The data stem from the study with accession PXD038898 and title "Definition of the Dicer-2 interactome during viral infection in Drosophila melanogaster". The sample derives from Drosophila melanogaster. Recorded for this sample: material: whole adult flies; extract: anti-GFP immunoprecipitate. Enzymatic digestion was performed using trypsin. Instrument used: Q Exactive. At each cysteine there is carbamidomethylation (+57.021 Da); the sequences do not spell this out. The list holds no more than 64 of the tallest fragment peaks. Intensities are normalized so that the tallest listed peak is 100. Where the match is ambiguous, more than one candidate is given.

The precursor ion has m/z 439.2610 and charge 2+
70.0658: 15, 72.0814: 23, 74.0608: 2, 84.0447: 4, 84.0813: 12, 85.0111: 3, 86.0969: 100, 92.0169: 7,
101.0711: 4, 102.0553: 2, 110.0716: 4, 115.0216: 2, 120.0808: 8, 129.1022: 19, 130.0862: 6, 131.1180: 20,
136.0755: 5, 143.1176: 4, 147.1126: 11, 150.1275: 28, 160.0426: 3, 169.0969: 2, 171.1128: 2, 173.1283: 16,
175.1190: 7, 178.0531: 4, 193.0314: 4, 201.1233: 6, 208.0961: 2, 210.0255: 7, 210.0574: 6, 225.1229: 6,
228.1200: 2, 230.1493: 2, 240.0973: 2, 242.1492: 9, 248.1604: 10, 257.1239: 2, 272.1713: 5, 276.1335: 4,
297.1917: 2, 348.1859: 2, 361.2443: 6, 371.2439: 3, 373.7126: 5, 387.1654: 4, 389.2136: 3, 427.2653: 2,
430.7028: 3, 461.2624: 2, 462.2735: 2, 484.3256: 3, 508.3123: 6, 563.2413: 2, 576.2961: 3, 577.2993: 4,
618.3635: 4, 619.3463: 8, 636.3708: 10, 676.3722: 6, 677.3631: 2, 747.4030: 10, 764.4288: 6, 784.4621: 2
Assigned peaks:
147.1126  y1
248.1604  y2
361.2443  y3
508.3123  y4
636.3708  y5
764.4288  y6
242.1492  b2
129.1022  y1-H2O
130.0862  y1-NH3
230.1493  y2-H2O
618.3635  y5-H2O
619.3463  y5-NH3
747.4030  y6-NH3
373.7126  y6-H2O^2
225.1229  b2-NH3
257.1239  internal QQ
276.1335  internal QF
74.0608  immonium T
84.0447  immonium Q-NH3
84.0813  immonium K-NH3
86.0969  immonium L/I
101.0711  immonium Q
120.0808  immonium F
Peptide call: LQQFLTK (confident, 99%)
Modifications: none; Molecular formula: C41H68N10O11; Calculated mass: 876.5069 Da; Bond coverage: 6 of 6; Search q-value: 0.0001; Precursor neutral mass: 876.507 Da